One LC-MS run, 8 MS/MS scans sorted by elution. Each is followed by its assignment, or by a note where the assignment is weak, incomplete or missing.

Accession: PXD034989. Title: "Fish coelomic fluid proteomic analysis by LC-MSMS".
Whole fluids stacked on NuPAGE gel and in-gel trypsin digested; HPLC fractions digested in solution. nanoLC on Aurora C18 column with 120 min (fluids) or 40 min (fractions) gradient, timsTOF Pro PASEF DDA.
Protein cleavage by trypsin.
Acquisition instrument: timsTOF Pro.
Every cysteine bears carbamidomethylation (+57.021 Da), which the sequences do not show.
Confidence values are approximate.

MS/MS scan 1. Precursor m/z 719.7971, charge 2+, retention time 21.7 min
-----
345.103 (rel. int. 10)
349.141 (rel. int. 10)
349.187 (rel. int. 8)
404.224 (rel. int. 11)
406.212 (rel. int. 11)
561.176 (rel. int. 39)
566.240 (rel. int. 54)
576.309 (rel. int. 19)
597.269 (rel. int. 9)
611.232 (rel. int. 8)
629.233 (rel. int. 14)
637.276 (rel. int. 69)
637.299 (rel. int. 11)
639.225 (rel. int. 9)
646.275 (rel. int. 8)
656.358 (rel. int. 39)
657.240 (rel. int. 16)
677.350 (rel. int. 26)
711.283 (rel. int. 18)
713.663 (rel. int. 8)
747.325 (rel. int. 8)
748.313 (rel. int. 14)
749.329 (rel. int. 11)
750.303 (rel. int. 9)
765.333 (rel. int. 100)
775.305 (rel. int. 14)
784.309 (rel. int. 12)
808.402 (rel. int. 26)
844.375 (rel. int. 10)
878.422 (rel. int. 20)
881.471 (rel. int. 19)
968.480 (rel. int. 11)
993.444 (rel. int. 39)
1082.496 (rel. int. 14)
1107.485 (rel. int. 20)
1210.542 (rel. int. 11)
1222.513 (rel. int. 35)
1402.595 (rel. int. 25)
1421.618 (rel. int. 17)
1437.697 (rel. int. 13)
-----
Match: SEDNDIQACGMAK (99%)
Order not fixed by the main ion series: S1-E2, M11-K13
Peaks accounted for:
y3	349.19
y4	406.21
y5	566.24
y6	637.28
y7	765.33
y8	878.42
y9	993.44
y10	1107.49
y11	1222.51
b5	561.18
y7-NH3	748.31
b6-NH3	657.24
b7-H2O	784.31
precursor-NH3++	711.28
internal-DND	345.10

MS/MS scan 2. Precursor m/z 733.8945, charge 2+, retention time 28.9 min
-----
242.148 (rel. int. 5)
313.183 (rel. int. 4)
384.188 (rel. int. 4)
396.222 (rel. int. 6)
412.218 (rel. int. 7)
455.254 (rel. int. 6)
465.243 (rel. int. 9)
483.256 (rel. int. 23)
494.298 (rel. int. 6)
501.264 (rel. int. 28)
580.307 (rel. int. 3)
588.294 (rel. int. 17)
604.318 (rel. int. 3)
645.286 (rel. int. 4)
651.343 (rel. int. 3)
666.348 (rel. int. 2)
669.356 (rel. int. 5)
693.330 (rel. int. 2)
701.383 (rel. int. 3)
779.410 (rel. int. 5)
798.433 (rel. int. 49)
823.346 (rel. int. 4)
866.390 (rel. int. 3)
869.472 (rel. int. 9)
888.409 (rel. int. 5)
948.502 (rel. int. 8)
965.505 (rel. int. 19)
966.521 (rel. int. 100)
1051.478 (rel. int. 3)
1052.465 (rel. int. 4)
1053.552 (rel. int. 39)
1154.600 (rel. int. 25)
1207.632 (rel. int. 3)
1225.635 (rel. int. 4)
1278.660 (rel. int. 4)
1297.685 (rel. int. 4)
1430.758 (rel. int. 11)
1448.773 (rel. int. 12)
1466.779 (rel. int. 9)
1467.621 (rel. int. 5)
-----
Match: VAAATSPAPISPEQK (99%)
Order not fixed by the main ion series: V1-A3, P12-K15
Peaks accounted for:
y5	588.29
y6	701.38
y7	798.43
y8	869.47
y10	1053.55
y11	1154.60
y12	1225.64
b3	242.15
b4	313.18
b6	501.26
b8	669.36
b11	966.52
y12-H2O	1207.63
y12-H2O++	604.32
y13-H2O	1278.66
b5-H2O	396.22
b6-H2O	483.26
b7-H2O	580.31
b8-H2O	651.34
b11-H2O	948.50
precursor	1466.78

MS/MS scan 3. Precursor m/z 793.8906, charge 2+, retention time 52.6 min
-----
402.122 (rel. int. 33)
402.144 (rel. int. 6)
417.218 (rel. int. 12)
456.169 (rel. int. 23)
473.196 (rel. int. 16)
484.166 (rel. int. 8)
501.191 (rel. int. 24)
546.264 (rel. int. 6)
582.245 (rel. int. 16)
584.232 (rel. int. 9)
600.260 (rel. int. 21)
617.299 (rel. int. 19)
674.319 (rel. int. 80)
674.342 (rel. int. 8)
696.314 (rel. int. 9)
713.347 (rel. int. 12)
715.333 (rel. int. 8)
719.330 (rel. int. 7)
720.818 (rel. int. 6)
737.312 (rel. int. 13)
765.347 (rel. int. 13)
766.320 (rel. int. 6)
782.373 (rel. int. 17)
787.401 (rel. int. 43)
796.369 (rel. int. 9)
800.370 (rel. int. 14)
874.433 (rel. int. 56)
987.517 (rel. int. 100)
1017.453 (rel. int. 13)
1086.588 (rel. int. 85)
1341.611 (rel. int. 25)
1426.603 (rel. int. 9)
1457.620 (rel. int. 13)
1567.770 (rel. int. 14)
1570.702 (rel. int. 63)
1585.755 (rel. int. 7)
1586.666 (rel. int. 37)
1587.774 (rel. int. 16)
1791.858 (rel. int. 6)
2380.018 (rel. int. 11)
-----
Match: DDNGVVLSLGAENQR (99%)
Order not fixed by the main ion series: D1-G4, N13-R15
Peaks accounted for:
y3	417.22
y4	546.26
y5	617.30
y6	674.32
y7	787.40
y8	874.43
y9	987.52
y10	1086.59
b4	402.12
b5	501.19
b6	600.26
b7	713.35
b8	800.37
b5-NH3	484.17
b6-H2O	582.25
b7-NH3	696.31
b8-H2O	782.37
a5	473.20

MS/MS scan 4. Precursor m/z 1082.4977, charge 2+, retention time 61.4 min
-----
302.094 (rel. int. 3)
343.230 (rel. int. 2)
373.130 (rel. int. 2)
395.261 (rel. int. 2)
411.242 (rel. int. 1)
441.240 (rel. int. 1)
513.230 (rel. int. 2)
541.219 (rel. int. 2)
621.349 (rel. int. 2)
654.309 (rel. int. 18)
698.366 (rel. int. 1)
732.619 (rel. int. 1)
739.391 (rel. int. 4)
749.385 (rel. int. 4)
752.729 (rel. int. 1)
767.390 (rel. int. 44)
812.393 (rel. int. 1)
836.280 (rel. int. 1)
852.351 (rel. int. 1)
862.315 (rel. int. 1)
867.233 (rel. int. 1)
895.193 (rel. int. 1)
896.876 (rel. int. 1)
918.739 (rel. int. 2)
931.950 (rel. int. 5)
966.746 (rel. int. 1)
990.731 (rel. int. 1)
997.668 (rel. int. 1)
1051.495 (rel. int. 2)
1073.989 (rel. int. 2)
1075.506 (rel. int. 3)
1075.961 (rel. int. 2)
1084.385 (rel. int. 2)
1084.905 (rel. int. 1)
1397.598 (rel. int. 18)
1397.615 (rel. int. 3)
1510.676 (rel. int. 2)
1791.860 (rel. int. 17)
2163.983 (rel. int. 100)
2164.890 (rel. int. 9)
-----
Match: DGEAPALIPM(ox)M(ox)EQENYPVK (90%)
Order not fixed by the main ion series: D1-E3, P5-A6, P9-Q13, E14-Y16, P17-K19
Peaks accounted for:
y3	343.23
y6	749.39
y11	1397.62
y12	1510.68
y13++	812.39
y15	1791.86
y16++	931.95
b3	302.09
b4	373.13
b6	541.22
b7	654.31
b8	767.39
a6	513.23
a8	739.39
precursor-NH3++	1073.99
precursor	2163.98
internal-PALI	395.26

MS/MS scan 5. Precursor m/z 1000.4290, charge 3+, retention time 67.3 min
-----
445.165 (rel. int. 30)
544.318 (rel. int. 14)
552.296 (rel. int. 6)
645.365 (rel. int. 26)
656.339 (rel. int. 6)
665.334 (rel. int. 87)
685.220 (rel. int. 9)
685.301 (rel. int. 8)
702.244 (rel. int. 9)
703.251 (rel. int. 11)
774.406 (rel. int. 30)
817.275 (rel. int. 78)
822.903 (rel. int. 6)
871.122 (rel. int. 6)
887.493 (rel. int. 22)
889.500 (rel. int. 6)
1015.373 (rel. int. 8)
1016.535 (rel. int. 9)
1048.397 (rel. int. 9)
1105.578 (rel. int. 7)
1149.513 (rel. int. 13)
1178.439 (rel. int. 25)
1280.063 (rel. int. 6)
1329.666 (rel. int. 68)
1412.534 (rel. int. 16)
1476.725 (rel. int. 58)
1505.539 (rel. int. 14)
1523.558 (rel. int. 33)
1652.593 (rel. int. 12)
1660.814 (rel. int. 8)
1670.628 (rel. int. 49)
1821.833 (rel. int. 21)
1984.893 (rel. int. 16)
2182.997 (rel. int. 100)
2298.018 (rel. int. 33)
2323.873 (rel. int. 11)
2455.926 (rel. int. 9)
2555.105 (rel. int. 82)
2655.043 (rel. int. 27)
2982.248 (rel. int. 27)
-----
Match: GASDNPCDPTYCGQFPESELETQAVAR (99%)
Source protein: Carboxypeptidase B2 (cpb2, A0A8C2FSE3)
Protein positions: 269-295
Order not fixed by the main ion series: G1-N5, P6-C7, P9-T10, C12-Q14, P16-S18, Q23-A24, V25-R27
Peaks accounted for:
y5	544.32
y6	645.37
y7	774.41
y8	887.49
y9	1016.54
y12	1329.67
y12++	665.33
y13	1476.73
y16	1821.83
y17	1984.89
y19	2183.00
y20	2298.02
y20++	1149.51
y22	2555.11
b5	445.17
b7	702.24
b8	817.28
b10	1015.37
b11	1178.44
b14	1523.56
b15	1670.63
b22	2455.93
b24	2655.04
y15-NH3++	822.90
b7-NH3	685.22
b14-H2O	1505.54
b15-H2O	1652.59
internal-PESELE	685.30

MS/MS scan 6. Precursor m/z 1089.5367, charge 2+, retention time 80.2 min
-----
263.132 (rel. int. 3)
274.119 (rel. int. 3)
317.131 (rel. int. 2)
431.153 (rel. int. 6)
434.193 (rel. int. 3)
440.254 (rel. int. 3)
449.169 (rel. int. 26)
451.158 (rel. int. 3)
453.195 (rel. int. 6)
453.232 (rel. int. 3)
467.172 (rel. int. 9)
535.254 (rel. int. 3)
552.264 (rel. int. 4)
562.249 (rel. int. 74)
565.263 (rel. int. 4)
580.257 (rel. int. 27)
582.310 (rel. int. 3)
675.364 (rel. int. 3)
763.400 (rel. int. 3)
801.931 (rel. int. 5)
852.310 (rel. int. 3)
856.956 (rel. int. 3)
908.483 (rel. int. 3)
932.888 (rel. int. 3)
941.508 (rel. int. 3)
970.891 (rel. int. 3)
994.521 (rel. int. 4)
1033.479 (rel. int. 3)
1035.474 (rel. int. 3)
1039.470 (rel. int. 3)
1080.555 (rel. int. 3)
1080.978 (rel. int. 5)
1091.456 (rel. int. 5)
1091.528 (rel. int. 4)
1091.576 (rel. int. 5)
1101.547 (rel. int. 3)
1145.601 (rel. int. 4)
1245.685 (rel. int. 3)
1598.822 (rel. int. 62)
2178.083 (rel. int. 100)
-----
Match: DYSTIPEAGVDIELQADTIK (60%)
Peaks accounted for:
y6	675.36
y10	1145.60
y15	1598.82
b4	467.17
b5	580.26
b10	1033.48
b4-H2O	449.17
b5-H2O	562.25
a5	552.26
precursor	2178.08

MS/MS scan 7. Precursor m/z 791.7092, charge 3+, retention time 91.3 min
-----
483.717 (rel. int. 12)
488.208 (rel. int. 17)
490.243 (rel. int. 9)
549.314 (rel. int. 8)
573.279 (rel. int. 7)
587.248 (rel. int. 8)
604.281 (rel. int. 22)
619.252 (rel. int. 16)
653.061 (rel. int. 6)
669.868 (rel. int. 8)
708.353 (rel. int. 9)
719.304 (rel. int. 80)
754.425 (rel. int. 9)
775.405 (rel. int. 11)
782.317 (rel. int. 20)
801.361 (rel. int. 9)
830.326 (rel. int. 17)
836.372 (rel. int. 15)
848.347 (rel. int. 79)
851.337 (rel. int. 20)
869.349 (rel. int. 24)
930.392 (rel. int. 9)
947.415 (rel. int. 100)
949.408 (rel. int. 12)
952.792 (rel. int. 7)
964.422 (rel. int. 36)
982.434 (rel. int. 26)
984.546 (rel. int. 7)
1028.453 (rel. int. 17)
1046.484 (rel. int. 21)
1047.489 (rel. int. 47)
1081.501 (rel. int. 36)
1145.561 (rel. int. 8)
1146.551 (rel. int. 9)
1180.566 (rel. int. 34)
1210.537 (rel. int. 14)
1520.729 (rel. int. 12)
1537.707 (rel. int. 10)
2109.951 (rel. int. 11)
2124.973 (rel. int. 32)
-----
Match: FVPFDQMYSLVVVEDNNSNR (90%)
Order not fixed by the main ion series: F1-Y8, S9-L10, N16-R20
Peaks accounted for:
y5	604.28
y6	719.30
y7	848.35
y8	947.42
y9	1046.48
y10	1145.56
y10++	573.28
b8	1028.45
y5-NH3	587.25
y8-NH3	930.39
y18-NH3	2109.95
internal-PFDQM	619.25
internal-PFDQMY	782.32

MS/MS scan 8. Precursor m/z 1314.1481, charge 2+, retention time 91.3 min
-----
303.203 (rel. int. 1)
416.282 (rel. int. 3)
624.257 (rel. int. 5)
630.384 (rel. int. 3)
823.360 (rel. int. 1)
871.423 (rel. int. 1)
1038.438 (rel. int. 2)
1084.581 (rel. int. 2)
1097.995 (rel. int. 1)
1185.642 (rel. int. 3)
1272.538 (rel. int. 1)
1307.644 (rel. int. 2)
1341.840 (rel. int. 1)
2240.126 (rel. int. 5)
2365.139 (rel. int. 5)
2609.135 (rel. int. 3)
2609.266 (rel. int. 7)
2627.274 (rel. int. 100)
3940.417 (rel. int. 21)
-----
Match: YVWASSEGGTFSGITPDEIDVIVGK (90%)
Order not fixed by the main ion series: Y1-V2, W3-E7, G8-T10, F11-S12, G13-I14, P16-I19, D20-V21, V23-K25
Peaks accounted for:
y3	303.20
y4	416.28
y6	630.38
y10	1084.58
y11	1185.64
y23	2365.14
b7	823.36
b10	1038.44
b12	1272.54
precursor	2627.27